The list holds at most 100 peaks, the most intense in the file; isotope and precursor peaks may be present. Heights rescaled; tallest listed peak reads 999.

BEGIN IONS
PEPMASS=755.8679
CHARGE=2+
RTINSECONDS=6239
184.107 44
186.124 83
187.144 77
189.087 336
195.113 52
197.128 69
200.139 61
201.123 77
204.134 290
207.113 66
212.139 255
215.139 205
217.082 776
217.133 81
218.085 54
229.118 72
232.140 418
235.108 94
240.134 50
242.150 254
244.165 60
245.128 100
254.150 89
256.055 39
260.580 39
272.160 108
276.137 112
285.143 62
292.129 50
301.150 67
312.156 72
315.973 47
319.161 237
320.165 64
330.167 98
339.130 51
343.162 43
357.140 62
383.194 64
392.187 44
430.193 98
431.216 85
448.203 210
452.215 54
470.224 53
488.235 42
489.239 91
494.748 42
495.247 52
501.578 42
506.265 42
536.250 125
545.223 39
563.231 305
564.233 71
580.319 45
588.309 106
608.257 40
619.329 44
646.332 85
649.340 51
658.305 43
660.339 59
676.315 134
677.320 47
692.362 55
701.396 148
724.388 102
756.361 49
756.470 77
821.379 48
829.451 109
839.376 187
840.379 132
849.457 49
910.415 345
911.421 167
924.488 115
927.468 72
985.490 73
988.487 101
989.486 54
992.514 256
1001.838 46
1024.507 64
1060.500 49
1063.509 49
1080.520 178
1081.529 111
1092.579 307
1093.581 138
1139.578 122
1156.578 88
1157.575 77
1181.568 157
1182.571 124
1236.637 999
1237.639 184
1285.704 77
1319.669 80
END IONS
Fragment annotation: y2 (204.134) | y3 (319.161) | y4 (448.203) | y5 (563.231) | y6 (676.315) | y7 (839.376) | y8 (910.415) | y10 (1080.520) | y11 (1181.568) | b2 (217.082) | b3 (330.167) | b4 (431.216) | b5 (488.235) | y2-18 (186.124) | y3-18 (301.150) | y4-18 (430.193) | y5-18 (545.223) | y6-18 (658.305) | b3-18 (312.156) | b5-18 (470.224) | a2 (189.087) | GIA internal (242.150) | ITG-18 internal (254.150) | ITG internal (272.160) | b2 13C (218.085) | y3 13C (320.165) | y5 13C (564.233) | y6 13C (677.320) | y7 13C (840.379) | y8 13C (911.421) | y10 13C (1081.529) | y11 13C (1182.571)
ID: SEITGIAYIDEN(+0.98)GK
P(correct): 99%
Alternative assignments: -
PTMs: deamidation on N12
Formula: C65H103N15O26
Precursor error: +0.9 ppm
Share of listed intensity explained: 42%
Cleavages seen: 11 of 13
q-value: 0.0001
From protein: Magnesium-protoporphyrin IX monomethyl ester oxidative cyclase, 66 kDa subunit (bchE, H2VFK1)
Location: 146-159
Observed mass: 1509.721 Da

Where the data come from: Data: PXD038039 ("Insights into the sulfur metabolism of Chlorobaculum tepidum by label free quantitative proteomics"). The origin of the sample is Chlorobaculum tepidum TLS. Experimental condition: material: whole cell lysate; time: 20 hours post incubation. Digestion protease: trypsin. Fragment ions were generated by HCD.